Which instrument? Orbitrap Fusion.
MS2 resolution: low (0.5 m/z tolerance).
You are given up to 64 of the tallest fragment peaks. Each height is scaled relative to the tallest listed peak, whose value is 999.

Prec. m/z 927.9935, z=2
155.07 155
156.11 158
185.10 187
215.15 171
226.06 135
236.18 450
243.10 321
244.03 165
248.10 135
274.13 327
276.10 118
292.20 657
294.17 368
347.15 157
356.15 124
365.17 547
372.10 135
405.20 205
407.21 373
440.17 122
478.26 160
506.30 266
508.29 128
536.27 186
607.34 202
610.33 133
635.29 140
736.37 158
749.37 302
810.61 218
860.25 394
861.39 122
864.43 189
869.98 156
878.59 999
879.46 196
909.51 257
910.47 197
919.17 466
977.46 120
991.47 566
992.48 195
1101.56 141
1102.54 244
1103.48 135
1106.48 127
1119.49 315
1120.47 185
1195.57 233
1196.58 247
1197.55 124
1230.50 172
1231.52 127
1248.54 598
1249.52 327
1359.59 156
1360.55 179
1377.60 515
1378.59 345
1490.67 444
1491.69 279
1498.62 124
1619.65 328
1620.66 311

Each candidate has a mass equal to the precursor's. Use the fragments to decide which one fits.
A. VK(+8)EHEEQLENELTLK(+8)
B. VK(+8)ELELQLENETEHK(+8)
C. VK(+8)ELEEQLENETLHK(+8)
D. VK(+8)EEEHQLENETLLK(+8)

VK(+8)ELEEQLENETLHK(+8), labeled C. Tally of matched b and y ions: 7 for A, 12 for B, 24 for C and 7 for D.

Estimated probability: 0.99
Assignments: y1 = 155.07, b2 = 236.18, y2-H2O = 274.13, y2 = 292.20, b3-H2O = 347.15, b3 = 365.17, y3 = 405.20, y7++ = 440.17, b4 = 478.26, y4 = 506.30, b5 = 607.34, y5 = 635.29, b6 = 736.37, y6 = 749.37, y13++ = 810.61, b7 = 864.43, y14++ = 878.59, precursor-H2O++ = 919.17, b8 = 977.46, y8 = 991.47, y8 13C = 992.48, y9-H2O = 1101.56, y9-NH3 = 1102.54, y9-NH3 13C = 1103.48, b9 = 1106.48, y9 = 1119.49, y9 13C = 1120.47, y10-H2O = 1230.50, y10 = 1248.54, y10 13C = 1249.52, y11-H2O = 1359.59, y11-NH3 = 1360.55, y11 = 1377.60, y11 13C = 1378.59, y12 = 1490.67, y12 13C = 1491.69, y13 = 1619.65, y13 13C = 1620.66